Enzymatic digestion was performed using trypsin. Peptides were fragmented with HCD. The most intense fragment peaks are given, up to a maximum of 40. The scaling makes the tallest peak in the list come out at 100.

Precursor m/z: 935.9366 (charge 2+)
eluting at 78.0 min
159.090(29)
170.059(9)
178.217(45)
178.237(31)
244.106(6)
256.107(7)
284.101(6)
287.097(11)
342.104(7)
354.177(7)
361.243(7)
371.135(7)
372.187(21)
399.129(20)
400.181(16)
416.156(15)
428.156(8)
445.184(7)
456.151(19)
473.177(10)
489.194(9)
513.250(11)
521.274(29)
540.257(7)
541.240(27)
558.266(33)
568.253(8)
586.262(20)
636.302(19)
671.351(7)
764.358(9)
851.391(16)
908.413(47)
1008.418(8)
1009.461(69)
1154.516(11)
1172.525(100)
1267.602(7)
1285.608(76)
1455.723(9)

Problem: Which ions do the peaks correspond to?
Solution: y3+ 361.24; y4+ 521.27; y5+ 636.30; y6+ 764.36; y7+ 851.39; y8+ 908.41; y9+ 1009.46; y10+ 1172.53; y11+ 1285.61; y13+ 1455.72; b2+ 244.11; b4+ 416.16; b5+ 473.18; b6+ 586.26; y10-H2O+ 1154.52; y11-H2O+ 1267.60; b6-H2O+ 568.25; a5+ 445.18; a6+ 558.27; int(GGDG) 287.10; imm(W) 159.09

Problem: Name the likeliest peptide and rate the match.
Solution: WGGDGIIYTGSQDC(+57.02)TIK (confidence 0.99)

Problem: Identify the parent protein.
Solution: Notchless protein homolog (NLE1, Q9FLX9), residues 249 to 265 (shared; other genes: 1).